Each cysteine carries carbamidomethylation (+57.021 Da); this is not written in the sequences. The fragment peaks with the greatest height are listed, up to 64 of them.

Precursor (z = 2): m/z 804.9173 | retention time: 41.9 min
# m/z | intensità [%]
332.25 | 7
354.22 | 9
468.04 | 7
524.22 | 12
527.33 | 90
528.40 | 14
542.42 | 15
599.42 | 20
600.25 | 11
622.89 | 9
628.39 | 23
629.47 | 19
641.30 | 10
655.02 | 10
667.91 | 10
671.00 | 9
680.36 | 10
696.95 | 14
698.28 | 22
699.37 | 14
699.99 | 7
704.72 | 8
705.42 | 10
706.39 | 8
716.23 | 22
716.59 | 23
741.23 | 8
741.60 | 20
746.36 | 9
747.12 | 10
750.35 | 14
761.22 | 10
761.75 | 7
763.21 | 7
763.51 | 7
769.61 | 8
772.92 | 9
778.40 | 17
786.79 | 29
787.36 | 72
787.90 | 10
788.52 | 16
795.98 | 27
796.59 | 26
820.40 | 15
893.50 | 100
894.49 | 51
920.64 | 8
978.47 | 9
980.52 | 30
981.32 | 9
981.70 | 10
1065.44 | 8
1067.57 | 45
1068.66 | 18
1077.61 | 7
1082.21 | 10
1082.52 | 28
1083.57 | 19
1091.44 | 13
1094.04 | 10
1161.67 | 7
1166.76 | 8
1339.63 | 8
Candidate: ASAAAAVSSPPATPPASR
How sure: 99%
Lower-ranked matches: none
PTMs: none
Monoisotopic mass: 1607.8267 Da
Matched intensity: 52%
Backbone bonds with an ion: 9 of 17
What each peak is: b5-H2O 354.22, b7-H2O 524.22, y5 527.33, y5 iso1 528.40, b7 542.42, y6 628.39, y14++ 655.02, b9-H2O 698.28, y7 699.37, b9 716.23, y17++ 769.61, y8-H2O 778.40, precursor-H2O++ 795.98, y9 893.50, y9 iso1 894.49, y10 980.52, y11 1067.57, y11 iso1 1068.66, b13 1082.52, b13 iso1 1083.57, b14-H2O 1161.67, y12 1166.76

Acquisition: The biological material was derived from Prymnesium parvum. Conditions of this sample: strain: 12B1; material: lyophilized cell pellet; extract: tryptic peptides (urea/SDS lysate). Digestion protease: trypsin. Measured on Orbitrap Fusion (CID). Fragments were measured at unit resolution, so match them within 0.5 m/z.